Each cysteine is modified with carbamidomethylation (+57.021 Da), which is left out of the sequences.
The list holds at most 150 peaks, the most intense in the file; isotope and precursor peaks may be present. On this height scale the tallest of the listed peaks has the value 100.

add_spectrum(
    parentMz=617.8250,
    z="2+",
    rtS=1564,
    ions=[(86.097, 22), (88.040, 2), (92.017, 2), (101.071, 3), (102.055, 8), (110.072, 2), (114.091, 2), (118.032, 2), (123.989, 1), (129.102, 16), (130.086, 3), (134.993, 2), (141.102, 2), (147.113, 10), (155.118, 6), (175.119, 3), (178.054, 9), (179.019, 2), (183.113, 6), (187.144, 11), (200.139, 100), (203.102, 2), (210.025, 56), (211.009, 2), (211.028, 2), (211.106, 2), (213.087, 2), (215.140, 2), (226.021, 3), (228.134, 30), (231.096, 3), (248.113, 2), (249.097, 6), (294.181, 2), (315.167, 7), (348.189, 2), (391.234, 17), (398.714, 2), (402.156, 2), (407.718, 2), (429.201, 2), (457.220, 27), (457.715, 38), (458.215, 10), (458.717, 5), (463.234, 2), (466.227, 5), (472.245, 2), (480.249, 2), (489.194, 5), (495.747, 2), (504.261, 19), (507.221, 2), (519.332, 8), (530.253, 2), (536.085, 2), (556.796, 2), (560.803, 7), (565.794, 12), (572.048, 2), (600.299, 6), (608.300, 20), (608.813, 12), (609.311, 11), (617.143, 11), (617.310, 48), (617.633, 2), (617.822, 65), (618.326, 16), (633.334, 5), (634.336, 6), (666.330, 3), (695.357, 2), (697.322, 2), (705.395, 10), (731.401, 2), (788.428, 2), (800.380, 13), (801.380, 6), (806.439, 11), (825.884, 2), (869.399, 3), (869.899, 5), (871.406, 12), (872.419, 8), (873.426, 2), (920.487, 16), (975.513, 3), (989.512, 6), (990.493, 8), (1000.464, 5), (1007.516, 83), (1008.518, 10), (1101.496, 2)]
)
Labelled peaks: 147.113 y1 | 294.181 y2 | 391.234 y3 | 519.332 y4 | 705.395 y6 | 806.439 y7 | 920.487 y8 | 1007.516 y9 | 504.261 y9²⁺ | 560.803 y10²⁺ | 228.134 b2 | 315.167 b3 | 530.253 b5 | 129.102 y1-H2O | 130.086 y1-NH3 | 788.428 y7-H2O | 989.512 y9-H2O | 990.493 y9-NH3 | 495.747 y9-NH3²⁺ | 211.106 b2-NH3 | 200.139 a2 | 608.813 parent-H2O²⁺ | 617.822 parent²⁺ | 86.097 L/I immonium | 102.055 E immonium | 609.311 parent-H2O²⁺+i | 618.326 parent²⁺+i | 1008.518 y9+i
Rank 1: NISNTGEKPFK [99%]
Theoretical neutral mass: 1233.6354 Da
Precursor error: +0.1 ppm
Precursor neutral mass: 1233.635 Da
Residues the ladder does not order: G6-E7

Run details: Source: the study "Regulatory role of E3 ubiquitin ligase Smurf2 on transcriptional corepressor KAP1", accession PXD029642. Derived from Homo sapiens. Recorded for this sample: strain: HEK293T; material: cells; genotype: FLAG-KAP1 overexpression. Proteins were proteolysed with trypsin. Which instrument and fragmentation? Q Exactive and HCD.